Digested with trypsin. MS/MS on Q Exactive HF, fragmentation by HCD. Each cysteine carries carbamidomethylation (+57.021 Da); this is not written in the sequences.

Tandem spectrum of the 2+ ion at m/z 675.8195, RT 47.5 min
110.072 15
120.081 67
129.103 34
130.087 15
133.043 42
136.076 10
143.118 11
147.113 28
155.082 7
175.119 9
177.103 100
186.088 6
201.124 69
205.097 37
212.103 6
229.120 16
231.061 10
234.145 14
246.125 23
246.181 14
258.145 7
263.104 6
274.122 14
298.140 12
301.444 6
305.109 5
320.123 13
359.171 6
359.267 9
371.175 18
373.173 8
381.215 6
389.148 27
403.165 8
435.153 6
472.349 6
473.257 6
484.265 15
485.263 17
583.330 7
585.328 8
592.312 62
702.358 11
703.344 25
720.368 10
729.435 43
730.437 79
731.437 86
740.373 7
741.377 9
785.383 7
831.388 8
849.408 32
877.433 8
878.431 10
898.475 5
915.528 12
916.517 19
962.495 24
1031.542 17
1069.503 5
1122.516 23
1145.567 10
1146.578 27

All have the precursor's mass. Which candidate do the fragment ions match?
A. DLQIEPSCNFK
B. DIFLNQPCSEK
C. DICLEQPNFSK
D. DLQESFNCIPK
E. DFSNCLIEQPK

C, peptide DICLEQPNFSK. How many b and y ions match? 3 for A, 3 for B, 10 for C, 3 for D and 2 for E.

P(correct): 0.99
Peaks accounted for: 201.12 a_2, 120.08 Imm-F, 592.31 y_5, 133.04 Imm-C(cam), 129.10 y_1-H2O, 849.41 y_7, 147.11 y_1, 389.15 b_3, 703.34 y_6-NH3, 962.50 y_8, 1122.52 y_9, 229.12 b_2, 130.09 y_1-NH3, 234.15 y_2, 702.36 y_6-H2O, 720.37 y_6, 831.39 y_7-H2O, 403.17 internal CLE, 359.17 internal PNF, 381.22 y_3